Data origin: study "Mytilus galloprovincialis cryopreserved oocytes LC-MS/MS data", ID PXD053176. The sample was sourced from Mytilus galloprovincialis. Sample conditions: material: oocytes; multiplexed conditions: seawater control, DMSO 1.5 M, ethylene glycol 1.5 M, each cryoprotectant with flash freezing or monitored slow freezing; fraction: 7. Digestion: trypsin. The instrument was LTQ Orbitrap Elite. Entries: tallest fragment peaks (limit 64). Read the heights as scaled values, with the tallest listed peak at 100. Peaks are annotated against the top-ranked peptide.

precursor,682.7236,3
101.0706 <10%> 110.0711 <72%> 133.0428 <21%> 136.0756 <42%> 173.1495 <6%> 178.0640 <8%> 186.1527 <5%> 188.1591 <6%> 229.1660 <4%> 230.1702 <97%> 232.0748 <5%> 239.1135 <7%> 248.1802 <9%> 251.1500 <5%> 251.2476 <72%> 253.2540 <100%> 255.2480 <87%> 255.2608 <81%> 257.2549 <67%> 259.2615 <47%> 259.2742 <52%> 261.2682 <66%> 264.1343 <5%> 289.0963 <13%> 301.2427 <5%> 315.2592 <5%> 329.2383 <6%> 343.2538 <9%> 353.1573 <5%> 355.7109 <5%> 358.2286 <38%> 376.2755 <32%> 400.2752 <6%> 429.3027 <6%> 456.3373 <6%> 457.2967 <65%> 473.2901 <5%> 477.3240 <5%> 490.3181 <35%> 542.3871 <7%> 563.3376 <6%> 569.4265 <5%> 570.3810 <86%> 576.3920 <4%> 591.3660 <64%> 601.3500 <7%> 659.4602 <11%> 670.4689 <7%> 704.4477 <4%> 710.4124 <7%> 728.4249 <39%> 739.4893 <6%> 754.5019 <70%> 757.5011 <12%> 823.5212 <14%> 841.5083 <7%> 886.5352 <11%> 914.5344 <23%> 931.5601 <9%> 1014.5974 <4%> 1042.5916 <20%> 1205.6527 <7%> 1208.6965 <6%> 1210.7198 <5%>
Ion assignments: 376.28 -> y1, 490.32 -> y2, 591.37 -> y3, 728.42 -> y4, 841.51 -> y5, 358.23 -> b1, 457.30 -> b2, 570.38 -> b3, 754.50 -> b5, 914.53 -> b6, 1042.59 -> b7, 1205.65 -> b8, 473.29 -> y2-NH3, 710.41 -> y4-H2O, 355.71 -> y4-H2O++, 429.30 -> a2, 542.39 -> a3, 886.54 -> a6, 1014.60 -> a7, 232.07 -> internal-AC[Carbamidomethyl], 239.11 -> internal-HT, 251.15 -> internal-LH, 289.10 -> internal-C[Carbamidomethyl]Q, 353.16 -> internal-HTN, 101.07 -> Imm-Q, 110.07 -> Imm-H, 133.04 -> Imm-C(cam), 136.08 -> Imm-Y, 230.17 -> tag ion
Ranking:
1. [TMT6plex]-QVILAC[Carbamidomethyl]QYLHTNK[TMT6plex], probability 99%
Mods: a TMT 6/10/11-plex tag on the N-terminus, carbamidomethylation on C6 and a TMT 6/10/11-plex tag on K13
Molecular formula: C86[13C]8H154N22[15N]2O24S
Precursor error: -0.4 ppm
Intensity explained: 52%
Bond coverage: 11 of 12
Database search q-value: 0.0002
Taxon: Mytilus galloprovincialis
Measured neutral mass: 2045.149 Da